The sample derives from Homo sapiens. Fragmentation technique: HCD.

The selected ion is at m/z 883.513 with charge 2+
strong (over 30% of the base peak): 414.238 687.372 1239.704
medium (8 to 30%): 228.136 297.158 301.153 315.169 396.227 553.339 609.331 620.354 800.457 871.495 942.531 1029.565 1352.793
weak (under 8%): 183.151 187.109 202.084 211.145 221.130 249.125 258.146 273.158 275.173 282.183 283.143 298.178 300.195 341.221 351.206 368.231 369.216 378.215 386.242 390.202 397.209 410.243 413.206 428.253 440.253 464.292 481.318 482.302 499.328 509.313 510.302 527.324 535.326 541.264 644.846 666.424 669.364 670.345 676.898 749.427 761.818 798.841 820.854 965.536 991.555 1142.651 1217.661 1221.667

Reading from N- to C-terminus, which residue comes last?
K, that is, lysine.

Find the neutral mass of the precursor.
1765.011 Da, which is the difference m/z − 1.00728 multiplied by 2.

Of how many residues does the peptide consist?
The peptide is 17 residues long.

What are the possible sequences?
1. INSVLPISAALPSLDQK | very high, 99%

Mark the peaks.
* 275.17 = y2
* 390.20 = y3
* 687.37 = y6
* 800.46 = y7
* 871.50 = y8
* 942.53 = y9
* 1029.57 = y10
* 1142.65 = y11
* 1239.70 = y12
* 620.35 = y12++
* 1352.79 = y13
* 676.90 = y13++
* 228.14 = b2
* 315.17 = b3
* 414.24 = b4
* 527.32 = b5
* 258.15 = y2-NH3
* 669.36 = y6-H2O
* 670.35 = y6-NH3
* 297.16 = b3-H2O
* 396.23 = b4-H2O
* 397.21 = b4-NH3
* 509.31 = b5-H2O
* 386.24 = a4
* 499.33 = a5
* 183.15 = int(LP-CO)
* 187.11 = int(SV)
* 202.08 = int(NS)
* 211.15 = int(LP)
* 282.18 = int(ALP)
* 283.14 = int(NSV-H2O)
* 298.18 = int(PIS)
* 300.20 = int(SVL)
* 301.15 = int(NSV)
* 369.22 = int(PISA)
* 413.21 = int(PSLD)
* 440.25 = int(PISAA)
* 541.26 = int(PSLDQ)
* 553.34 = int(PISAAL)